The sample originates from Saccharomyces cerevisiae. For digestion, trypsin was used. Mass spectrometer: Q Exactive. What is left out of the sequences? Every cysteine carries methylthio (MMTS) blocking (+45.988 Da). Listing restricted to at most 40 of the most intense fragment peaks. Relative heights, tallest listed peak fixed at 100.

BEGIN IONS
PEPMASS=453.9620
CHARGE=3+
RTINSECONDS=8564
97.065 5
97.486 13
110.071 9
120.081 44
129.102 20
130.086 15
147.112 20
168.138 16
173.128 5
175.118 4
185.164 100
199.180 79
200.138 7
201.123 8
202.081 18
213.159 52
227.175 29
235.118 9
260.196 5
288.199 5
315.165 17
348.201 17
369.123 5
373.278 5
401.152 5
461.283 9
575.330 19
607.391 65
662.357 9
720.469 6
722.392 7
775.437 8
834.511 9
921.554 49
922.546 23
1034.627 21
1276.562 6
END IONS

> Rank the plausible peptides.
VLILSNLPHILK
Est. probability: 99%

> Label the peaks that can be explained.
H immonium 110.071
y1-H2O 129.102
y1-NH3 130.086
y1 147.112
internal LS-CO 173.128
a2 185.164
internal LI-CO 199.180
internal LS 201.123
internal SN 202.081
b2 213.159
internal LI 227.175
internal PH 235.118
y2 260.196
internal LSN 315.165
internal LPH 348.201
y3 373.278
y8^2+ 461.283
y5 607.391
y6 720.469
y7 834.511
y8 921.554
y9 1034.627

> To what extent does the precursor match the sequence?
The mass error is -0.6 ppm, as the calculated m/z is 453.9623.

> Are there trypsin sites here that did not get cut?
No, none.

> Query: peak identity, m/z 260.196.
m/z: 260.196 | Ion: y2 | Description: the last 2 residues (LK), charge 1+